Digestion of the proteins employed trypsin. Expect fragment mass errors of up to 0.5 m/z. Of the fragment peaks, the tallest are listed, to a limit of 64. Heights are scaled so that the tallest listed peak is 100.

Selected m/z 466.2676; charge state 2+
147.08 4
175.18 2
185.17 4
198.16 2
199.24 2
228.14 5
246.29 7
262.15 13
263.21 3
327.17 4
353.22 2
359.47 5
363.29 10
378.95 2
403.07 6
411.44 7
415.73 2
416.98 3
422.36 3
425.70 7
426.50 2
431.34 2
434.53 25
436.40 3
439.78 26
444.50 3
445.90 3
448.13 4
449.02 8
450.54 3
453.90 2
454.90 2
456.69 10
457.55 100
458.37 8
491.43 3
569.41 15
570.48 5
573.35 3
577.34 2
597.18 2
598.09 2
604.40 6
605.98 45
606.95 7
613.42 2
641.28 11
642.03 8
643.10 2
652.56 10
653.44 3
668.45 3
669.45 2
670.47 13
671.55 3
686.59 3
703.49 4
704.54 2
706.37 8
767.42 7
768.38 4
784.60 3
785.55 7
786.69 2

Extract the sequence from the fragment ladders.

The precursor ion at m/z 466.2676 carries charge 2+, so its neutral mass is 930.521 Da.

y series read C-terminus first; origin at water plus a proton (19.018):
y1 147.08: +128.06 = K/Q
y2 246.29: +99.21 = V
y3 359.47: +113.18 = L/I
y5 569.41: +209.94 = a gap that fits L/I + P (order open)
y6 670.47: +101.06 = T
y7 784.60: +114.13 = N
From the final y ion to the whole peptide (MH+): 146.93 = a mass that would fit F, or M(+15.99)

b series | from N-terminus | start H+ (1.007):
b2 262.15: +261.14 = a gap that fits F + N, or M(+15.99) + N (order open)
b3 363.29: +101.14 = T
b5 573.35: +210.06 = a gap that fits L/I + P (order open)
b6 686.59: +113.24 = L/I
b7 785.55: +98.96 = V
From the final b ion to the whole peptide (MH+ minus water): 127.97 = K/Q

So far the sequence reads <gap 146.93>NT<gap 210.06>LV(K/Q), with masses in place of the unread parts. Mass does not tell L from I, so L stands for either.

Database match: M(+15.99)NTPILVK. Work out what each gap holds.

M(+15.99) weighs 147.035, for the gap of 146.93.
PI weighs 210.137, for the gap of 210.06.
Total: 930.521 Da calculated, 930.521 Da from the precursor.

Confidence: 99%
Ions assigned: 457.55 = p-H2O++; 569.41 = y_5; 262.15 = b_2; 670.47 = y_6; 363.29 = b_3; 652.56 = y_6-H2O; 246.29 = y_2; 785.55 = b_7; 359.47 = y_3; 570.48 = y_5 isotope; 147.08 = y_1; 668.45 = b_6-H2O; 671.55 = y_6 isotope; 573.35 = b_5; 784.60 = y_7; 686.59 = b_6; 786.69 = b_7 isotope